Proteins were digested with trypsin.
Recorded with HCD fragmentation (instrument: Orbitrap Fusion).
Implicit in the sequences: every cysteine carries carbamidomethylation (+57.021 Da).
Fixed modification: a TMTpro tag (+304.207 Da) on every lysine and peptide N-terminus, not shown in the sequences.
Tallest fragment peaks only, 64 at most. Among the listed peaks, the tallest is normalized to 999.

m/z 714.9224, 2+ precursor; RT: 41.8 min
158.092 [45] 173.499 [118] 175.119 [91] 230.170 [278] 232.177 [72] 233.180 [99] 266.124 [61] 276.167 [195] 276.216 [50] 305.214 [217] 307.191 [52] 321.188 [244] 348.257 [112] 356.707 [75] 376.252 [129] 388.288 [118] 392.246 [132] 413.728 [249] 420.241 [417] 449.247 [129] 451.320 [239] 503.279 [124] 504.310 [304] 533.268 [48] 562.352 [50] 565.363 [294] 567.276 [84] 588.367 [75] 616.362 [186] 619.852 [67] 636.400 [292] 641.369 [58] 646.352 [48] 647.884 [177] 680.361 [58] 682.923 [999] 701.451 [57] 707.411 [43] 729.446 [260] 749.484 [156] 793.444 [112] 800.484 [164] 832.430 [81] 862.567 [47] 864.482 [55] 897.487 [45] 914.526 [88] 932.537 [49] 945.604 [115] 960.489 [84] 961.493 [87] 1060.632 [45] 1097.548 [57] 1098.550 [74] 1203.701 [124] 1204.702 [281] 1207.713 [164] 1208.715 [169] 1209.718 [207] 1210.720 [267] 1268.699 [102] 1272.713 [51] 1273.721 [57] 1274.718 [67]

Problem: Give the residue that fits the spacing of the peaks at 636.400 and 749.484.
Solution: Gap 113.084: leucine or isoleucine (L/I), residue mass 113.084.

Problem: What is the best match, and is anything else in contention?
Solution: DM(+15.99)LLANK
Certainty: 0.99
Other contenders: none

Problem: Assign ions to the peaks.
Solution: intact tag (305.214); a1+ (392.246); b1+ (420.241); y1+ (451.320); b2-CH4SO+ (503.279); y2+ (565.363); b2+ (567.276); b3-CH4SO+ (616.362); y3+ (636.400); b3+ (680.361); p-CH4SO++ (682.923); b4-CH4SO+ (729.446); y4+ (749.484); b4+ (793.444); b5-CH4SO+ (800.484); y5+ (862.567); b5+ (864.482); b6-CH4SO+ (914.526); y6-CH4SO+ (945.604); b6-NH3+ (961.493)

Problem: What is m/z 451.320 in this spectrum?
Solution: The ion y1+ accounts for m/z 451.320: the last residue (K), charge 1+.

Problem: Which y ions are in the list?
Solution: y1, y2, y3, y4 and y5.

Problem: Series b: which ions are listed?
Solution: b1, b2, b3, b4 and b5.